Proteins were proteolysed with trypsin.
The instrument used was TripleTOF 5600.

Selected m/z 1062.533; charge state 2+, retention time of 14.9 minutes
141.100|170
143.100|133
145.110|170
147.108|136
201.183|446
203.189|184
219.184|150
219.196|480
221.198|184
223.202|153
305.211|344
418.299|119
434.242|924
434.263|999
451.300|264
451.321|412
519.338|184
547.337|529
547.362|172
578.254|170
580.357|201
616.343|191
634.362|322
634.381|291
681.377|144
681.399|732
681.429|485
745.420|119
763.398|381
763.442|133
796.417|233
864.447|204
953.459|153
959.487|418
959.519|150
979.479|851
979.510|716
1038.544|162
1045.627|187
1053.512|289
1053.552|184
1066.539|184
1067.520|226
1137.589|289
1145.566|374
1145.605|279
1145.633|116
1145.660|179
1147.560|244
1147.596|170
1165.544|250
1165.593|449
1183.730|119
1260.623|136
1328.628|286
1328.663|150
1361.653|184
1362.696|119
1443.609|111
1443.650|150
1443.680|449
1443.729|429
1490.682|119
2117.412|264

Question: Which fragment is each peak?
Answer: 305.21 intact tag | 434.26 b1 | 451.32 y1 | 519.34 a2 | 547.34 b2 | 580.36 y2 | 634.36 b3 | 681.40 y3 | 864.45 b5 | 959.49 y5 | 979.48 b6 | 1053.55 p-H2O^2+ | 1066.54 b7 | 1137.59 a8 | 1145.61 y7 | 1147.60 b8-H2O | 1165.59 b8 | 1260.62 y8 | 1328.66 b9 | 1361.65 y9 | 1443.68 b10

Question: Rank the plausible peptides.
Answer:
- [iTRAQ8plex]-ELSETDSVYDTEK[iTRAQ8plex], probability 0.99

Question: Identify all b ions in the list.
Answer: b1, b2, b3, b5, b6, b7, b8, b9 and b10.

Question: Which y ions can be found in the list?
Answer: y1, y2, y3, y5, y7, y8 and y9.

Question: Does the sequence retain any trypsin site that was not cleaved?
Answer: Count: 0.

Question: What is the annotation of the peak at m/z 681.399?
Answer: Peak m/z 681.399 -> y3: the last 3 residues (TEK), charge 1+.